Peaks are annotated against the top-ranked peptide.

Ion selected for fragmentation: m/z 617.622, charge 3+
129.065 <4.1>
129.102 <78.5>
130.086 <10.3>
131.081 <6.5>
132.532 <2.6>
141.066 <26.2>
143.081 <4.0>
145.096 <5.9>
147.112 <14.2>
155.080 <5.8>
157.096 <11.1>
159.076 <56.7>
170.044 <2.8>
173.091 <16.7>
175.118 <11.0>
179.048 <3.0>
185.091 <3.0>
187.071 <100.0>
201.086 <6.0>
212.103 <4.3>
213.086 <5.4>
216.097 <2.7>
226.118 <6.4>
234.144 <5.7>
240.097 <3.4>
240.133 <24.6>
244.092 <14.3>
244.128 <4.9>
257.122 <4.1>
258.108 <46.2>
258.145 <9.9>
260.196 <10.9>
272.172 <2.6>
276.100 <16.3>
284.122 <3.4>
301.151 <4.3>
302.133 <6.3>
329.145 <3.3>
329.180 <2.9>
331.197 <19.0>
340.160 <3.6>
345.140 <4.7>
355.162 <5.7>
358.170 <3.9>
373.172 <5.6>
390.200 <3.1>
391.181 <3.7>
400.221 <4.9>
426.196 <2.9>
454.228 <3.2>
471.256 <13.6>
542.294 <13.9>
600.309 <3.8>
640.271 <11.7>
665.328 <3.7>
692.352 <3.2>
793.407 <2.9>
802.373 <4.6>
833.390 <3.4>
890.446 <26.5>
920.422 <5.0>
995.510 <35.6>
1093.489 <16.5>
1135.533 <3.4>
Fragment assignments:
- y1 +K, 147.112
- y2 +S, 234.144
- y3 +P, 331.197
- y6 +AAS(+79.97), 640.271
- y11, 1093.489
- b2 +GE, 187.071
- b3 +A, 258.108
- b4 +A, 329.145
- y1-H2O, 129.102
- y1-NH3, 130.086
- y3-H2O++, 157.096
- y4-H3PO4, 400.221
- y5-H3PO4, 471.256
- y6-H3PO4, 542.294
- y11-H3PO4, 995.510
- b3-H2O, 240.097
- a2, 159.076
- a4, 301.151
- int AA, 143.081
- int AT-CO, 145.096
- int PG, 155.080
- int AT, 173.091
- int PS, 185.091
- int EA, 201.086
- int AAT-H2O, 226.118
- int EK-H2O, 240.133
- int AAT, 244.128
- int EK, 258.145
- int PGE, 284.122
- int TAE, 302.133
- int AEK, 329.180
- int PGEA, 355.162
- int EAAT, 373.172
- int PGEAV, 454.228
Potential peptides:
1. GEAATAEKPGEAVAAS(+79.97)PSK, confident, 99%
PTMs: phosphorylation on S16
Elemental formula: C74H124N21O32P
Matched intensity: 74%
Cleavages seen: 8 of 18
Order not shown by the fragments: G1-E2, T5-K8, P9-V13, A14-S16

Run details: The origin of the sample is Xenopus tropicalis. Recorded for this sample: material: embryos; time: stage 24; genotype: control morpholino injected; treatment: control morpholino. Spectrometer: Q Exactive.